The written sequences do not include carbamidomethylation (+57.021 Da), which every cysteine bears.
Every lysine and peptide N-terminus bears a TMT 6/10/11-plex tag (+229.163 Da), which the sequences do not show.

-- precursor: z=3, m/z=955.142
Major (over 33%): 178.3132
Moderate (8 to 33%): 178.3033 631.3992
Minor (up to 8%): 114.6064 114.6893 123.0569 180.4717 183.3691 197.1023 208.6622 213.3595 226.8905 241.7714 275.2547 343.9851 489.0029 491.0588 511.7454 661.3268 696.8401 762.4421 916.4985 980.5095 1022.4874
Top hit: ACDAFVELADASGYALAM[Oxidation]MPSAK
Conf.: 55%
Ion assignments:
631.3992 → y4
762.4421 → y5
980.5095 → y7
1022.4874 → b7

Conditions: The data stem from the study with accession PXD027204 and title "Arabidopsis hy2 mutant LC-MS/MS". Origin (species): Arabidopsis thaliana. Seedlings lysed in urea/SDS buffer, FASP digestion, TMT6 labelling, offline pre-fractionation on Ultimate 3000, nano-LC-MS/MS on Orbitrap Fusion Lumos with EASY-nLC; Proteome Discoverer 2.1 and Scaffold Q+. The sample: strain: Col-4; material: seedlings; genotype: wild type; medium: half-strength Murashige and Skoog, 1% sucrose, agar; fraction: 5. Protease for the digest: trypsin. MS instrument: Orbitrap Fusion Lumos | fragmentation: HCD.